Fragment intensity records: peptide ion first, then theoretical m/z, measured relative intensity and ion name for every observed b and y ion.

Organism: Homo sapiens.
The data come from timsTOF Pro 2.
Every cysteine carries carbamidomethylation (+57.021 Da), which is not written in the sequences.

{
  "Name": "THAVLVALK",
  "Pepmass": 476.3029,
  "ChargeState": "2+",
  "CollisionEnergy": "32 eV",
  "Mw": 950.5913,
  "ions": [[850.551, 7, "y8"], [805.493, 6, "b8"], [713.492, 96, "y7"], [692.409, 41, "b7"], [642.455, 30, "y6"], [621.372, 54, "b6"], [543.386, 37, "y5"], [522.303, 100, "b5"], [430.302, 28, "y4"], [409.219, 62, "b4"], [331.234, 26, "y3"], [310.151, 51, "b3"], [260.197, 18, "y2"], [239.114, 25, "b2"]]
}

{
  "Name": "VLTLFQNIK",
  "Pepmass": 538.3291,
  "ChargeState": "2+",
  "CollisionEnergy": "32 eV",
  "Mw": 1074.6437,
  "ions": [[976.583, 95, "y8"], [863.499, 64, "y7"], [762.451, 41, "y6"], [649.367, 100, "y5"], [502.298, 74, "y4"]]
}

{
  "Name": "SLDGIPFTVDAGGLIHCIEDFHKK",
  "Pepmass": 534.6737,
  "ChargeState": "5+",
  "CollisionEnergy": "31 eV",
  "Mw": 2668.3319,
  "ions": [[1076.519, 87, "y8"], [919.965, 80, "y16^2"], [831.425, 68, "b8"], [812.917, 90, "y14^2"], [730.377, 100, "b7"], [720.377, 60, "y11^2"], [674.362, 81, "y5"], [607.293, 72, "y9^2"], [583.309, 50, "b6"], [486.256, 80, "b5"], [373.172, 94, "b4"], [316.150, 78, "b3"]]
}

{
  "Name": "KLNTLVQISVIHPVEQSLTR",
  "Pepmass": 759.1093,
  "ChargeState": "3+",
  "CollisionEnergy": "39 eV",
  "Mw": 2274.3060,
  "ions": [[1365.749, 18, "y12"], [1346.815, 11, "b12"], [1278.716, 7, "y11"], [1209.757, 14, "b11"], [1179.648, 32, "y10"], [1096.672, 7, "b10"], [1074.113, 41, "y19^2"], [1066.564, 34, "y9"], [1017.571, 40, "y18^2"], [1000.581, 26, "b18^2"], [997.604, 25, "b9"], [960.549, 12, "y17^2"], [929.505, 100, "y8"], [910.572, 20, "b8"], [910.025, 22, "y16^2"], [853.483, 48, "y15^2"], [836.493, 29, "b15^2"], [832.452, 27, "y7"], [803.949, 25, "y14^2"], [797.488, 29, "b7"], [771.972, 34, "b14^2"], [739.920, 34, "y13^2"], [733.384, 33, "y6"], [683.378, 51, "y12^2"], [673.911, 50, "b12^2"], [669.429, 40, "b6"], [605.382, 26, "b11^2"], [604.341, 44, "y5"], [570.361, 18, "b5"], [548.840, 34, "b10^2"], [533.786, 37, "y9^2"], [499.306, 37, "b9^2"], [476.283, 23, "y4"], [465.256, 14, "y8^2"], [457.277, 43, "b4"], [356.229, 35, "b3"]]
}